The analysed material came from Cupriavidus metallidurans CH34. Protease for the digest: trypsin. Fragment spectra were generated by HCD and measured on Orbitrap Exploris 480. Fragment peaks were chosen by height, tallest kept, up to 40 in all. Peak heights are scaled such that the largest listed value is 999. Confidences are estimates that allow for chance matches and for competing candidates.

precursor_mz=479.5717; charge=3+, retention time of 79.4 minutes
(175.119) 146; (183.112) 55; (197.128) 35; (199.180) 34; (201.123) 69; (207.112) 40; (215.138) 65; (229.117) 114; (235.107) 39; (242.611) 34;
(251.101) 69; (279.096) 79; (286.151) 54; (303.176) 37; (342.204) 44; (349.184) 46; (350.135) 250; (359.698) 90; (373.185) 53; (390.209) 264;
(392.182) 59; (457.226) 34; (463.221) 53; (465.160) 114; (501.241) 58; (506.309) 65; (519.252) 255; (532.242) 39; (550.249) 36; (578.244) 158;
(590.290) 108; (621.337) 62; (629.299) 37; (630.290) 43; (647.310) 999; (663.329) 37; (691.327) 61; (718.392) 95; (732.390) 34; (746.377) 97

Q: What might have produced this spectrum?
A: LDYADLVGAESQR (prob. 99%)

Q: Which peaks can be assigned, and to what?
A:
y1: 175.12
a2: 201.12
internal YA-CO: 207.11
b2: 229.12
internal YA: 235.11
internal DY-CO: 251.10
internal DY: 279.10
y2-NH3: 286.15
y2: 303.18
internal DYA: 350.14
y3-NH3: 373.19
y3: 390.21
b3: 392.18
b4: 463.22
internal DYAD: 465.16
y4-H2O: 501.24
y4: 519.25
a5: 550.25
b5: 578.24
y5: 590.29
y6-H2O: 629.30
y6-NH3: 630.29
y6: 647.31
b6: 691.33
y7: 746.38

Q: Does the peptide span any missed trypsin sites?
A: No, none.

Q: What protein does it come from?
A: Response regulaotr, CheY family belongs to the phcBSRQ operon that regulates phcA (phcQ, Q1LJ54), residues 198 to 210.